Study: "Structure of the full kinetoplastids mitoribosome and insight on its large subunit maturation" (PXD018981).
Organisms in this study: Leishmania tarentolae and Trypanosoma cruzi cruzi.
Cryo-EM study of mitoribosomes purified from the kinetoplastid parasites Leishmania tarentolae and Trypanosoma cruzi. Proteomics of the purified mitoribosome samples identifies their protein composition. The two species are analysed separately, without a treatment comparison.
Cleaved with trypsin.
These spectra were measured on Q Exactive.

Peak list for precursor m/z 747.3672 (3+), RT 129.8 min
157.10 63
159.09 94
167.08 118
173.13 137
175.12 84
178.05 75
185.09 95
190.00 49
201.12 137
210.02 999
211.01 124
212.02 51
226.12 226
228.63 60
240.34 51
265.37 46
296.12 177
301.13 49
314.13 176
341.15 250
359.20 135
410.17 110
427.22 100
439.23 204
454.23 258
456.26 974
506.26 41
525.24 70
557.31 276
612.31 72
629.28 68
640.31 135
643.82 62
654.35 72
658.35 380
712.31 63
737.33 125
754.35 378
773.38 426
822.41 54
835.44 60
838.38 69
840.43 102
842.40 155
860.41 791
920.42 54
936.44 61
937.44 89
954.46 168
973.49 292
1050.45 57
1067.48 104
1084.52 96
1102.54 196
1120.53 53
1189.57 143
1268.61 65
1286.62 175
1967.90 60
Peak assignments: 175.12 is y1 +R; 359.20 is y3 +PS; 456.26 is y4 +P; 228.63 is y4++; 557.31 is y5 +T; 658.35 is y6 +T; 773.38 is y7 +D; 860.41 is y8 +S; 973.49 is y9 +L; 1102.54 is y10 +E; 1189.57 is y11 +S; 1286.62 is y12 +P; 643.82 is y12++; 201.12 is b2 +VT; 654.35 is b6; 840.43 is b7 +W; 954.46 is b8 +N; 439.23 is y4-NH3; 842.40 is y8-H2O; 1084.52 is y10-H2O; 1268.61 is y12-H2O; 822.41 is b7-H2O; 937.44 is b8-NH3; 1120.53 is b10-H2O; 173.13 is a2; 157.10 is int PS-CO; 167.08 is int PS-H2O; 185.09 is int PS; 226.12 is int PQ; 296.12 is int PSE-H2O; 301.13 is int WN; 314.13 is int PSE; 341.15 is int PQD; 427.22 is int PSEL; 454.23 is int PQDL; 629.28 is int PSELSD; 640.31 is int PQDLW; 754.35 is int PQDLWN; 159.09 is immonium W
Proposed sequence: VTPQDLWNPSELSDTTPPSR
Match confidence: very strong
Next best: none in contention
Mods: none
Mass error: +1.8 ppm
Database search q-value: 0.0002
Observed mass: 2239.080 Da
Order taken from the database: V1-T2, P3-L6, P18-S19